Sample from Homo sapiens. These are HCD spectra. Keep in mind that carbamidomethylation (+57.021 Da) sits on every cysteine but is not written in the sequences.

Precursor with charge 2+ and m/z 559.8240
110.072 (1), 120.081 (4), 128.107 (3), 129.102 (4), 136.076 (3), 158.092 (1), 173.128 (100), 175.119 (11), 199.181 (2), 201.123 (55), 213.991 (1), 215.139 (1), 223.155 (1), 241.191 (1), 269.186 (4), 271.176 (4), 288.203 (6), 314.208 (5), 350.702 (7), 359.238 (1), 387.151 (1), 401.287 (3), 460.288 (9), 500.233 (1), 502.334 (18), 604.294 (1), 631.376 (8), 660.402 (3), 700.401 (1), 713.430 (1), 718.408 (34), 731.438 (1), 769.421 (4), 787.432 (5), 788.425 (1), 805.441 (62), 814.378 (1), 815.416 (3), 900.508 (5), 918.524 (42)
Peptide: SLLSSETILR
P(correct): 99%
Alternatives: n/a
Chemical formula: C48H87N13O17 | Monoisotopic mass: 1117.6343 Da | Precursor mass error: -0.8 ppm | Bond coverage: 8 of 9 | From protein: SH3 domain-containing kinase-binding protein 1 (SH3KBP1, Q96B97) | Position in protein: 82-91 | Neutral mass: 1117.633 Da | Residues the ladder does not order: S1-L2
What each peak is:
mz,ion
175.119,y1 +R
288.203,y2 +L
401.287,y3 +I
502.334,y4 +T
631.376,y5 +E
718.408,y6 +S
805.441,y7 +S
918.524,y8 +L
201.123,b2 +SL
314.208,b3 +L
158.092,y1-NH3
271.176,y2-NH3
700.401,y6-H2O
350.702,y6-H2O^2
787.432,y7-H2O
900.508,y8-H2O
173.128,a2
215.139,internal-TI